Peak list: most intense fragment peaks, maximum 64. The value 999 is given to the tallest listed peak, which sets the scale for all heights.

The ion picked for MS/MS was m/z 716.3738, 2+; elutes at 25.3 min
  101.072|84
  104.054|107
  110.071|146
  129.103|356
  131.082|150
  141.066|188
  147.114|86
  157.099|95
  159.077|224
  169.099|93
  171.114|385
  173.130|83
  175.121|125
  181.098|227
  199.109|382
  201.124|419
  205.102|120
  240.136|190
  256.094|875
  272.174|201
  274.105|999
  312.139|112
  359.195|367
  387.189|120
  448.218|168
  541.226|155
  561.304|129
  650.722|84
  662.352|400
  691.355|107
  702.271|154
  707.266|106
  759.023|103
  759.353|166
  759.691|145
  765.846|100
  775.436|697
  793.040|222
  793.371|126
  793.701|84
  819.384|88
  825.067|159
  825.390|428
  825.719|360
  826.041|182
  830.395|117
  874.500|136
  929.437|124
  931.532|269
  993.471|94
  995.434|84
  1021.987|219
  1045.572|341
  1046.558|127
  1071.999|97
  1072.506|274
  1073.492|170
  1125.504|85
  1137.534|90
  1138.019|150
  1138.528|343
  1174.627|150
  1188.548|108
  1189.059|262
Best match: VSAENGVLTISGER (90%)
Modified residues: none | Formula: C59H102N18O23 | Calculated mass: 1430.7365 Da | Error: -2.4 ppm | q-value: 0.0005 | Observed mass: 1430.733 Da
Labelled peaks: 169.10 b2-18; 175.12 y1; 240.14 b3-18; 256.09 internal SGE-18; 274.11 internal SGE; 359.20 a4; 387.19 b4; 448.22 y4; 541.23 b6-17; 561.30 y5; 662.35 y6; 775.44 y7; 874.50 y8; 931.53 y9; 1045.57 y10; 1174.63 y11

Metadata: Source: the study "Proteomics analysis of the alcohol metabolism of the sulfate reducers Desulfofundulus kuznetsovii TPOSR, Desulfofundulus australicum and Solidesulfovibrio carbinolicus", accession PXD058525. Conditions of this sample: material: cells; genotype: wild type; treatment: electron donor: methanol; dose: 20 mM; medium: sulfate basal medium with cobalt and vitamin B12; time: mid-exponential phase. The proteins had been digested by trypsin. The peptide ions were fragmented by HCD; the mass spectrometer was Orbitrap Exploris 480.